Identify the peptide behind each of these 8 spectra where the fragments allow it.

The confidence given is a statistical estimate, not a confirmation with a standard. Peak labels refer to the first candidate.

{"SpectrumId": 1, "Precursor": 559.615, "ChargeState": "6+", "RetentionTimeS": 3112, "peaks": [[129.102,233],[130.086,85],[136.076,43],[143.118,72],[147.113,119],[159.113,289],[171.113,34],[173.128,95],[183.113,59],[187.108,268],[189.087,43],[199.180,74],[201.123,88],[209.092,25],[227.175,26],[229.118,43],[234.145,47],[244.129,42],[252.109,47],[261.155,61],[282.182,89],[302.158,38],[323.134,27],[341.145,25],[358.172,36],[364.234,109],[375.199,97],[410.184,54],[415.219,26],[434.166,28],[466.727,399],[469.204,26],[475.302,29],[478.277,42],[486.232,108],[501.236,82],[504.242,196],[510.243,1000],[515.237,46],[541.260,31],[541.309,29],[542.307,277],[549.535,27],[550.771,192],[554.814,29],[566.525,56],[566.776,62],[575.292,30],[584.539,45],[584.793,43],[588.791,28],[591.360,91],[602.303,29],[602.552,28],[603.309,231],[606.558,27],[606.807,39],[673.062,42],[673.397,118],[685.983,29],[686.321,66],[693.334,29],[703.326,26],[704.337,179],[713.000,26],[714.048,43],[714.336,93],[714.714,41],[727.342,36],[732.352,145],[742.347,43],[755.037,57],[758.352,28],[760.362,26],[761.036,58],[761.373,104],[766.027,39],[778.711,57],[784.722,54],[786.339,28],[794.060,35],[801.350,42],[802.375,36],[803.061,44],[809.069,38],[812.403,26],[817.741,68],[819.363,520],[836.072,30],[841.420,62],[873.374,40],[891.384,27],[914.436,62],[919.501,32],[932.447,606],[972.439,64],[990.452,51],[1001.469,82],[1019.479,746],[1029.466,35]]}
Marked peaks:
- 147.113: y1 +K
- 261.155: y2 +N
- 375.199: y3 +N
- 504.242: y4 +E
- 603.309: y5 +V
- 302.158: y5 2+
- 732.352: y6 +E
- 227.175: b2 +LI
- 364.234: b3 +H
- 478.277: b4 +N
- 591.360: b5 +L
- 919.501: b8 +VND
- 761.036: b20 3+
- 794.060: b21 3+ +V
- 817.741: b22 3+ +A
- 841.420: b23 3+ +A
- 129.102: y1-H2O
- 130.086: y1-NH3
- 244.129: y2-NH3
- 358.172: y3-NH3
- 486.232: y4-H2O
- 714.336: y6-H2O
- 673.397: b6-NH3
- 199.180: a2
- 761.373: b20 3+ M+1
Best candidate: LIHNLVNDQHTNSDHKPTN[Deamidated]TVAAVEVENNK
Certainty: 0.40
Not ruled out: LIHNLVNDQHTN[Deamidated]SDHKPTNTVAAVEVENNK (confidence 0.30); LIHNLVNDQHTNSDHKPTNTVAAVEVENNK picked at isotope +1 (confidence 0.05); LIHNLVNDQ[Deamidated]HTNSDHKPTNTVAAVEVENNK (confidence 0.05); something else (confidence 0.20)
Precursor neutral mass: 3351.646 Da

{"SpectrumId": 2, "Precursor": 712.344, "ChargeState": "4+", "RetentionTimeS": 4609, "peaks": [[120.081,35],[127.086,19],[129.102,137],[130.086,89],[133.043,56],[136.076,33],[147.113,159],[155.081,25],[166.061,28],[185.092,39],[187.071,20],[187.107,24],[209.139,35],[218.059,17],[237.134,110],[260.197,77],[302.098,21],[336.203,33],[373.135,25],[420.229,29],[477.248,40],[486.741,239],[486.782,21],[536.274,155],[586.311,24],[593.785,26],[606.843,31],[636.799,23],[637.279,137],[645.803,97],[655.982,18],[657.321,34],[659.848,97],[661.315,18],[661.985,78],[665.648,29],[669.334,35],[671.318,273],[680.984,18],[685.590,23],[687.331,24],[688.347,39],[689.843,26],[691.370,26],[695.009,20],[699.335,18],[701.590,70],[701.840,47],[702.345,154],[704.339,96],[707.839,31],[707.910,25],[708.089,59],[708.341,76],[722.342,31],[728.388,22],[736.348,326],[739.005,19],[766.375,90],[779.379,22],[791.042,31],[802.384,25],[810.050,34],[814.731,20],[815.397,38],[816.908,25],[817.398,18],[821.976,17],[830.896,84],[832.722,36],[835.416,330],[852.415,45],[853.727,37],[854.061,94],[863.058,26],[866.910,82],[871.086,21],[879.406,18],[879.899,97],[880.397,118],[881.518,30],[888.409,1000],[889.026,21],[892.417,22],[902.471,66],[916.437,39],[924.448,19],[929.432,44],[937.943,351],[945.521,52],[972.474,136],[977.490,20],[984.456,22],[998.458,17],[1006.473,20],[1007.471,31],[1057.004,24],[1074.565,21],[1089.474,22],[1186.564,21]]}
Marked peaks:
- 147.113: y1 +K
- 260.197: y2 +L
- 420.229: y3 +C[Carbamidomethyl]
- 477.248: y4 +G
- 637.279: y5 +C[Carbamidomethyl]
- 736.348: y6 +V
- 835.416: y7 +V
- 972.474: y8 +H
- 486.741: y8 2+
- 536.274: y9 2+ +V
- 1186.564: y10 +D
- 593.785: y10 2+
- 722.342: y13 2+ +AGE
- 791.042: y22 3+
- 669.334: y24 4+ +RF
- 645.803: b11 2+
- 702.345: b12 2+ +L
- 766.375: b14 2+ +AG
- 830.896: b15 2+ +E
- 888.409: b16 2+ +D
- 937.943: b17 2+ +V
- 1006.473: b18 2+ +H
- 671.318: b18 3+
- 704.339: b19 3+ +V
- 863.058: b23 3+
- 129.102: y1-H2O
- 130.086: y1-NH3
- 728.388: b5-NH3
- 636.799: b11-H2O 2+
- 879.406: b16-H2O 2+
- 879.899: b16-NH3 2+
- 929.432: b17-NH3 2+
- 707.839: precursor-H2O 4+
- 708.089: precursor-NH3 4+
- 185.092: internal SP
- 187.071: internal GE
- 209.139: internal VH-CO
- 218.059: internal GC[Carbamidomethyl]
- 237.134: internal VH
- 302.098: internal GED
- 336.203: internal VHV
- 373.135: internal AGED
- 120.081: imm F
- 133.043: imm C(cam)
- 708.341: precursor-NH3 4+ M+1
- 880.397: b16-NH3 2+ M+1
Best candidate: [Carbamyl]-ERFLRGC[Carbamidomethyl]GSPSLAGEDVHVVC[Carbamidomethyl]GC[Carbamidomethyl]LK
Certainty: 0.70
Not ruled out: something else (confidence 0.30)
Precursor neutral mass: 2845.347 Da

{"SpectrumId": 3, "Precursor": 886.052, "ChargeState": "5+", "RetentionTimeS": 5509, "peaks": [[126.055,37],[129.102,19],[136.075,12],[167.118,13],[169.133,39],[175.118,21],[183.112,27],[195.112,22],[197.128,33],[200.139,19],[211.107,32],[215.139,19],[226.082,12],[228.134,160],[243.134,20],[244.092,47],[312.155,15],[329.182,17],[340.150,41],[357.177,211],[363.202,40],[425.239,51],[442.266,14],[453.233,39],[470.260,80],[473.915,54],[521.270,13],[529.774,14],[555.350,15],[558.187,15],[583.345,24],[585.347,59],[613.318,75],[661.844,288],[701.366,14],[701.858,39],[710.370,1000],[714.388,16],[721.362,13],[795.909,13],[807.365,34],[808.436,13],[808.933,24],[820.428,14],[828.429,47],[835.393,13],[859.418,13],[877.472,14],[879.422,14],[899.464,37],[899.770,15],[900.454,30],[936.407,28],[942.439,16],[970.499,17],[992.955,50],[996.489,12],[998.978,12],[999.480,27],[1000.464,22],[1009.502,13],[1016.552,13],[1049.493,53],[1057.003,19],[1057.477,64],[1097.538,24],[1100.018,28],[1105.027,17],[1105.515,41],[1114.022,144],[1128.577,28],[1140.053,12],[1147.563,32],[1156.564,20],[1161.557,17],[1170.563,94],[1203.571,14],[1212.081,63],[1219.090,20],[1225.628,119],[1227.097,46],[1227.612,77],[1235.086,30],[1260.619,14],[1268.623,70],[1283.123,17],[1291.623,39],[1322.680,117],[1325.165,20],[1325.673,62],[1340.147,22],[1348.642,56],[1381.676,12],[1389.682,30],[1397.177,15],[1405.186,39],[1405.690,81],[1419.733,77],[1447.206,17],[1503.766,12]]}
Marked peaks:
- 175.118: y1 +R
- 585.347: y5
- 714.388: y6 +E
- 828.429: y7 +N
- 899.464: y8 +A
- 970.499: y9 +A
- 1128.577: y11 +AS
- 1225.628: y12 +P
- 613.318: y12 2+
- 1322.680: y13 +P
- 661.844: y13 2+
- 1419.733: y14 +P
- 710.370: y14 2+
- 473.915: y14 3+
- 808.436: y16 2+ +PV
- 228.134: b2 +LN
- 357.177: b3 +E
- 470.260: b4 +L
- 583.345: b5 +L
- 1235.086: b21 2+
- 1291.623: b22 2+ +L
- 1348.642: b23 2+ +N
- 1405.186: b24 2+ +I
- 701.366: y14-H2O 2+
- 701.858: y14-NH3 2+
- 211.107: b2-NH3
- 340.150: b3-NH3
- 453.233: b4-NH3
- 996.489: b9-H2O
- 1105.027: b19-NH3 2+
- 1283.123: b22-NH3 2+
- 1340.147: b23-NH3 2+
- 200.139: a2
- 329.182: a3
- 442.266: a4
- 555.350: a5
- 167.118: internal PP-CO
- 169.133: internal PV-CO
- 195.112: internal PP
- 197.128: internal PV
- 215.139: internal EL-CO
- 226.082: internal NE-H2O
- 243.134: internal EL
- 244.092: internal NE
- 363.202: internal PPPA
- 521.270: internal PPPASA
- 808.933: y16 2+ M+1
- 1405.690: b24 2+ M+1
Best candidate: LNELLETSNFQNRDLSDVHQDLNIPVPPPASAANEPNAKR picked at isotope +2
Certainty: 0.98
Modifications: none
Bond coverage: 18 of 39
Precursor neutral mass: 4425.224 Da (M+2 peak)

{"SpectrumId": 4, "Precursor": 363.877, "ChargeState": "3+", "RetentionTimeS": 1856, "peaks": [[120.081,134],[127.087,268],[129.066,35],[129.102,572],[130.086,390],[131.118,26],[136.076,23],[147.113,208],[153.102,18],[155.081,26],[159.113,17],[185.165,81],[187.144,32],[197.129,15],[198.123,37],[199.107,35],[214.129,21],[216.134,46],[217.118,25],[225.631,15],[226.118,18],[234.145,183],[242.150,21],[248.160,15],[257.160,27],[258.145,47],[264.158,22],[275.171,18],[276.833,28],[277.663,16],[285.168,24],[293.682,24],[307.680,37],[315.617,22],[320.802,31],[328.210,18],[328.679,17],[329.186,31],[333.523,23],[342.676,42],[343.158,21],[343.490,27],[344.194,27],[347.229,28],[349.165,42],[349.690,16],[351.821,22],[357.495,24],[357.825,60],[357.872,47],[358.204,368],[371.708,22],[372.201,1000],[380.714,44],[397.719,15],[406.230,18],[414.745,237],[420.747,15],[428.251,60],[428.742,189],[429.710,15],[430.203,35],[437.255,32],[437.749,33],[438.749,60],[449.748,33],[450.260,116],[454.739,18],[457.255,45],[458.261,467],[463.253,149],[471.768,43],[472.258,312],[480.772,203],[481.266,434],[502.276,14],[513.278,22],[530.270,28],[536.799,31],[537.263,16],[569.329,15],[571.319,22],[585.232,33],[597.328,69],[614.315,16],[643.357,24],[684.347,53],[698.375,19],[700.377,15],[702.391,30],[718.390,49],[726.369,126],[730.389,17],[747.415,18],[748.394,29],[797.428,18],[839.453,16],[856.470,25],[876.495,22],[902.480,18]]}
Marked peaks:
- 147.113: y1 +K
- 234.145: y2 +S
- 347.229: y3 +I
- 876.495: y7
- 438.749: y7 2+
- 214.129: b1 +[Carbamidomethyl]-R
- 307.680: b4 2+ +PRF
- 372.201: b5 2+ +E
- 856.470: b6 +I
- 428.742: b6 2+
- 472.258: b7 2+ +S
- 129.102: y1-H2O
- 130.086: y1-NH3
- 216.134: y2-H2O
- 217.118: y2-NH3
- 458.261: y4-H2O
- 450.260: b3-NH3
- 225.631: b3-NH3 2+
- 597.328: b4-NH3
- 726.369: b5-NH3
- 839.453: b6-NH3
- 463.253: b7-H2O 2+
- 357.872: precursor-H2O 3+
- 358.204: precursor-NH3 3+
- 530.270: internal PRFE
- 643.357: internal PRFEI
- 730.389: internal PRFEIS
- 120.081: imm F
Best candidate: [Carbamidomethyl]-RPRFEISK
Certainty: 0.85
Not ruled out: something else (confidence 0.15)
Modifications: carbamidomethylation on the N-terminus
Bond coverage: 5 of 7
Precursor neutral mass: 1088.609 Da

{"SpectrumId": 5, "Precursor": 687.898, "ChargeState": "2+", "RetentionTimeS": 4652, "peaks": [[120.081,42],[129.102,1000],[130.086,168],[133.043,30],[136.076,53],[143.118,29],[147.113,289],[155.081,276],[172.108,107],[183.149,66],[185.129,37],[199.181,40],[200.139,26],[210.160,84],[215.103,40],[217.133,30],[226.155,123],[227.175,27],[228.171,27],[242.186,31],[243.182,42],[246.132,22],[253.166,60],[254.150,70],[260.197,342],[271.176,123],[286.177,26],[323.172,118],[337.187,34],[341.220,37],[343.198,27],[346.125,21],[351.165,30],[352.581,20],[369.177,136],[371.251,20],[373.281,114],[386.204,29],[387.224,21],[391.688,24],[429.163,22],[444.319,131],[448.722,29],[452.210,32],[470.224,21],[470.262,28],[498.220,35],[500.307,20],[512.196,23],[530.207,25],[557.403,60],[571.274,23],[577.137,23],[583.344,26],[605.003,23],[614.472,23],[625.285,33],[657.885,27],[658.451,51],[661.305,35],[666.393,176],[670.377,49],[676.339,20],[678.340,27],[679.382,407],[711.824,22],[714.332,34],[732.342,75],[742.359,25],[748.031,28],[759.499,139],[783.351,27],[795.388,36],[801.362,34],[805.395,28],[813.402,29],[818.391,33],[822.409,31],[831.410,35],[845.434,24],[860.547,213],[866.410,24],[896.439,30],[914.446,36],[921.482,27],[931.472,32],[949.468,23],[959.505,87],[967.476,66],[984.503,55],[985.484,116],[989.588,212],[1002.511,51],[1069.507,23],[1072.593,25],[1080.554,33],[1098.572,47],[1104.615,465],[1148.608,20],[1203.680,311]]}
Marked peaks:
- 147.113: y1 +K
- 260.197: y2 +L
- 373.281: y3 +I
- 444.319: y4 +A
- 557.403: y5 +L
- 658.451: y6 +T
- 759.499: y7 +T
- 860.547: y8 +T
- 989.588: y9 +E
- 1104.615: y10 +D
- 1203.680: y11 +V
- 172.108: b1 +[Carbamyl]-K
- 271.176: b2 +V
- 386.204: b3 +D
- 818.391: b7
- 931.472: b8 +L
- 1002.511: b9 +A
- 129.102: y1-H2O
- 130.086: y1-NH3
- 242.186: y2-H2O
- 371.251: y7-H2O 2+
- 253.166: b2-H2O
- 254.150: b2-NH3
- 369.177: b3-NH3
- 498.220: b4-NH3
- 801.362: b7-NH3
- 914.446: b8-NH3
- 984.503: b9-H2O
- 985.484: b9-NH3
- 1098.572: b10-NH3
- 243.182: a2
- 679.382: precursor-NH3 2+
- 185.129: internal LA
- 199.181: internal IL-CO
- 215.103: internal VD
- 227.175: internal IL
- 286.177: internal TLA
- 346.125: internal DET
- 387.224: internal TTLA
Best candidate: [Carbamyl]-KVDETTTLAILK
Certainty: 0.90
Modifications: carbamylation on the N-terminus
Bond coverage: 11 of 11
Precursor neutral mass: 1373.781 Da

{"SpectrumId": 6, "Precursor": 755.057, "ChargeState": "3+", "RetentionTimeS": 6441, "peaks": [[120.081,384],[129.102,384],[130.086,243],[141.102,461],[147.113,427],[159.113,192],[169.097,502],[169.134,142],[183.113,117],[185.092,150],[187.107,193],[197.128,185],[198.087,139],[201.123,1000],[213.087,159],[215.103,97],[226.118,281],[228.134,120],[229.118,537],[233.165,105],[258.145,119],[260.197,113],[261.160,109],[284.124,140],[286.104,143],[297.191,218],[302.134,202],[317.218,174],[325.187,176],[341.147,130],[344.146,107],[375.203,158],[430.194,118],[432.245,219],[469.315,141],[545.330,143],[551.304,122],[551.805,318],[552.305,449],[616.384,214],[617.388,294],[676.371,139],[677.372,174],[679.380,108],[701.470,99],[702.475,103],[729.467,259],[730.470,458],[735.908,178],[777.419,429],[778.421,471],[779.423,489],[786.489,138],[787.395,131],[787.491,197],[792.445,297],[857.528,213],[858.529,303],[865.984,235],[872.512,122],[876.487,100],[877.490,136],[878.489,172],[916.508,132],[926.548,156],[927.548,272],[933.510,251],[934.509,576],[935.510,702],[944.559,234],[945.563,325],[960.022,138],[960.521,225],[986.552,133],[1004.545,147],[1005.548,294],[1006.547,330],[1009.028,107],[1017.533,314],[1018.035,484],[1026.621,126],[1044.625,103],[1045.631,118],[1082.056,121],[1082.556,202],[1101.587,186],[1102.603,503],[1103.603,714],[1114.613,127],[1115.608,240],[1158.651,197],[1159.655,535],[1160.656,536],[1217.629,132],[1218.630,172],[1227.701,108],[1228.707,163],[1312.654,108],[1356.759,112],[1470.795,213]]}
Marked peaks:
- 147.113: y1 +K
- 260.197: y2 +I
- 872.512: y7
- 986.552: y8 +N
- 1114.613: y9 +Q
- 1227.701: y10 +L
- 1470.795: y12 +N[Deamidated]Q
- 735.908: y12 2+
- 792.445: y13 2+ +L
- 865.984: y14 2+ +F
- 916.508: y15 2+ +T
- 960.022: y16 2+ +S
- 1017.533: y17 2+ +D
- 1082.056: y18 2+ +E
- 229.118: b2 +VE
- 344.146: b3 +D
- 129.102: y1-H2O
- 130.086: y1-NH3
- 1009.028: y17-NH3 2+
- 201.123: a2
- 120.081: imm F
- 960.521: y16 2+ M+1
- 1018.035: y17 2+ M+1
- 1082.556: y18 2+ M+1
- 1115.608: y9 M+1
- 1228.707: y10 M+1
Best candidate: VEDSTFLN[Deamidated]QLQNGVNRWIK picked at isotope +1
Certainty: 0.50
Not ruled out: VEDSTFLNQ[Deamidated]LQNGVNRWIK picked at isotope +1 (confidence 0.40)
Precursor neutral mass: 2262.149 Da (M+1 peak)

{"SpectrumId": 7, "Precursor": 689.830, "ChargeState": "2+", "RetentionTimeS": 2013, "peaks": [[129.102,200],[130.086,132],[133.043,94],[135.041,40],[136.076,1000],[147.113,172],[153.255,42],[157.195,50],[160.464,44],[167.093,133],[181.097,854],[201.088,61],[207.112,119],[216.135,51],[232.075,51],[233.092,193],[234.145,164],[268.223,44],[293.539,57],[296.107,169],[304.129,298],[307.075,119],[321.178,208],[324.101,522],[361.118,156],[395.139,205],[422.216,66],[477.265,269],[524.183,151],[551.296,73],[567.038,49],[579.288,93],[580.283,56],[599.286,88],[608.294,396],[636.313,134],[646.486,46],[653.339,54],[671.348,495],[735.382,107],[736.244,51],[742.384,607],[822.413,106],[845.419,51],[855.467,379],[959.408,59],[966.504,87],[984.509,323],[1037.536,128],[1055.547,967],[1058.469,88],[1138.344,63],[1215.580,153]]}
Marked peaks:
- 147.113: y1 +K
- 234.145: y2 +S
- 321.178: y3 +S
- 477.265: y5 +GV
- 671.348: y6 +H[Carbamidomethyl]
- 742.384: y7 +A
- 855.467: y8 +I
- 984.509: y9 +E
- 1055.547: y10 +A
- 1215.580: y11 +C[Carbamidomethyl]
- 608.294: y11 2+
- 324.101: b2 +YC[Carbamidomethyl]
- 395.139: b3 +A
- 524.183: b4 +E
- 959.408: b8
- 1058.469: b9 +V
- 129.102: y1-H2O
- 130.086: y1-NH3
- 216.135: y2-H2O
- 653.339: y6-H2O
- 966.504: y9-H2O
- 1037.536: y10-H2O
- 599.286: y11-H2O 2+
- 296.107: a2
- 201.088: internal AE
- 232.075: internal C[Carbamidomethyl]A
- 361.118: internal C[Carbamidomethyl]AE
- 422.216: internal AH[Carbamidomethyl]GV
- 133.043: imm C(cam)
- 136.076: imm Y
Best candidate: YC[Carbamidomethyl]AEIAH[Carbamidomethyl]GVSSK
Certainty: 0.90
Modifications: carbamidomethylation on C2 and carbamidomethylation on H7
Bond coverage: 11 of 11
Precursor neutral mass: 1377.645 Da

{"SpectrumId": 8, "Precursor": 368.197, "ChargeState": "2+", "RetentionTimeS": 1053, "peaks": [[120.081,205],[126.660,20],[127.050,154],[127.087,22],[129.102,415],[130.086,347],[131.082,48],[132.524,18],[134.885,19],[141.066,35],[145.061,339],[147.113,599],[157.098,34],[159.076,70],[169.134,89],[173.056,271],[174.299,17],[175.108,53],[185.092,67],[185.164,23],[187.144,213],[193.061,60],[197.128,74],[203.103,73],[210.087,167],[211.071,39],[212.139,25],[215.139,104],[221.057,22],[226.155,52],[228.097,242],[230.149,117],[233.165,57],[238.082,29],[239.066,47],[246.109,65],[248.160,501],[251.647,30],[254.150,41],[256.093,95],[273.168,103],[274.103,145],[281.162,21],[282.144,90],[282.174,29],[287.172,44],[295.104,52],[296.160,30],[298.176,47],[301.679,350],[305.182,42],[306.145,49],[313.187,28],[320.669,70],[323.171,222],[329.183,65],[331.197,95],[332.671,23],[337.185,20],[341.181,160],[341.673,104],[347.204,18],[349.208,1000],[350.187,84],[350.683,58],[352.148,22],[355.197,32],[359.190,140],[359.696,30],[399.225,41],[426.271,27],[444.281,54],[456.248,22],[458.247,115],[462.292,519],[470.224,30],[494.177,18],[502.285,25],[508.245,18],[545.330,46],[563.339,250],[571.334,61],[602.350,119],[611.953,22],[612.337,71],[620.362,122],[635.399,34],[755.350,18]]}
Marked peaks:
- 147.113: y1 +K
- 248.160: y2 +T
- 349.208: y3 +T
- 462.292: y4 +I
- 563.339: y5 +T
- 282.174: y5 2+
- 620.362: y6 +G
- 173.056: b2 +DG
- 274.103: b3 +T
- 129.102: y1-H2O
- 130.086: y1-NH3
- 230.149: y2-H2O
- 331.197: y3-H2O
- 444.281: y4-H2O
- 545.330: y5-H2O
- 273.168: y5-H2O 2+
- 602.350: y6-H2O
- 301.679: y6-H2O 2+
- 256.093: b3-H2O
- 470.224: b5-H2O
- 145.061: a2
- 246.109: a3
- 359.190: precursor-H2O 2+
- 131.082: internal GT-CO
- 141.066: internal GT-H2O
- 159.076: internal GT
- 175.108: internal TT-CO
- 185.092: internal TT-H2O
- 187.144: internal TI-CO
- 197.128: internal TI-H2O
- 203.103: internal TT
- 215.139: internal TI
Best candidate: DGTITTK
Certainty: 0.99
Modifications: none
Bond coverage: 6 of 6
Precursor neutral mass: 734.379 Da

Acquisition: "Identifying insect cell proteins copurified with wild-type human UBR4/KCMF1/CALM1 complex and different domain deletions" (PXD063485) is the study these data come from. Sample organism: Trichoplusia ni. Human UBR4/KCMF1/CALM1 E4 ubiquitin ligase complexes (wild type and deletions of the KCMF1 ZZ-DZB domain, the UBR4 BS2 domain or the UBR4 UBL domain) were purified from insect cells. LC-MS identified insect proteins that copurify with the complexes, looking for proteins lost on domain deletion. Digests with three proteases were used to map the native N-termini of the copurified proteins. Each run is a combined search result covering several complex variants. Experimental condition: strain: High Five cells; material: purified recombinant human UBR4/KCMF1/CALM1 complex with copurified insect proteins; extract: HisTrap affinity and size-exclusion purification. Digestion enzyme: trypsin. Instrument: Orbitrap Exploris 480 (fragmentation by HCD).